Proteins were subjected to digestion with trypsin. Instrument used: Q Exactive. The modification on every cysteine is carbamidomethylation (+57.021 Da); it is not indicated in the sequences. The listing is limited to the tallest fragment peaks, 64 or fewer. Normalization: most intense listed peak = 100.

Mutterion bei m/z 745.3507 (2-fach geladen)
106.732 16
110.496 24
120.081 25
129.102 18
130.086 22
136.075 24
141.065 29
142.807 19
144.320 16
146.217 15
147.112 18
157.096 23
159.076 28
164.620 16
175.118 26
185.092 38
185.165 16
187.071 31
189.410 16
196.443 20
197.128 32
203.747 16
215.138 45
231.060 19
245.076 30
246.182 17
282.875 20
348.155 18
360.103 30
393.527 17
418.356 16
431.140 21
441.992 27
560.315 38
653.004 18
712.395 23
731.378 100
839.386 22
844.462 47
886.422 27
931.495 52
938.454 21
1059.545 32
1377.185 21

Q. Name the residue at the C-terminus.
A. Lysine, i.e. K.

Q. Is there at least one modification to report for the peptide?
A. No, none.

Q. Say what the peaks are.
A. 147.112 [y1 +K], 246.182 [y2 +V], 560.315 [y4 +WQ], 731.378 [y6 +GN], 844.462 [y7 +L], 931.495 [y8 +S], 1059.545 [y9 +Q], 187.071 [b2 +AD], 431.140 [b4 +ED], 129.102 [y1-H2O], 130.086 [y1-NH3], 159.076 [a2], 360.103 [DED internal]

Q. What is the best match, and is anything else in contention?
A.
1. ADEDQSLGNWQVK (confidence 0.99)

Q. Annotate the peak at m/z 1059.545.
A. m/z 1059.545 is due to y9, that is, the last 9 residues (QSLGNWQVK), charge 1+.